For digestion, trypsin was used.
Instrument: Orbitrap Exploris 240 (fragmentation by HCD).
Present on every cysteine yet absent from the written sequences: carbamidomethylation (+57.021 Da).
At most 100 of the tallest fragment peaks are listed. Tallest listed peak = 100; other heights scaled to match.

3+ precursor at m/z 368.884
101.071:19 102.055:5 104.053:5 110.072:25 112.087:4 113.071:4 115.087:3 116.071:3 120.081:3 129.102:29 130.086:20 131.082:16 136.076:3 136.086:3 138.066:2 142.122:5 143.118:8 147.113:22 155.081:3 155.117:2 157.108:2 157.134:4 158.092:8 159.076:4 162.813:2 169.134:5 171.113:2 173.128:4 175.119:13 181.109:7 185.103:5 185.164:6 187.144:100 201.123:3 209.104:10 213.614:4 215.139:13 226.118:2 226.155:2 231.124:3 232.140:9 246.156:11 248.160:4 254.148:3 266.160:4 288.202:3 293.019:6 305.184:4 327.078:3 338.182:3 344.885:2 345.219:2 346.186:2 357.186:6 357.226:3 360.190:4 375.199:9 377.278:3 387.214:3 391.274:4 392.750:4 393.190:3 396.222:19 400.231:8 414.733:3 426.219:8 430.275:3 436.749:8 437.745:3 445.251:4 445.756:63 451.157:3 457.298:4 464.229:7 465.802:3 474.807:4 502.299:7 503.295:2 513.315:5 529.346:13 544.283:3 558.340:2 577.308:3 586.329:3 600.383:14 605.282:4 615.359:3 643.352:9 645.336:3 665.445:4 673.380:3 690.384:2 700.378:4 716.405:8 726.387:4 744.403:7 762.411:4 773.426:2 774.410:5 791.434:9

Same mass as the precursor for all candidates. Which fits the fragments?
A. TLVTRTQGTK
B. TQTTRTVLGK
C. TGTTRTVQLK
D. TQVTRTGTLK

Answer: A

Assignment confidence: secure, 99%
Annotation: 147.113 y1 | 248.160 y2 | 305.184 y3 | 690.384 y6 | 791.434 y7 | 396.222 y7++ | 445.756 y8++ | 502.299 y9++ | 215.139 b2 | 129.102 y1-H2O | 130.086 y1-NH3 | 116.071 y2-NH3++ | 773.426 y7-H2O | 774.410 y7-NH3 | 387.214 y7-H2O++ | 436.749 y8-H2O++ | 187.144 a2 | 357.226 VTR internal | 101.071 imm(Q) | 112.087 imm(R-NH3)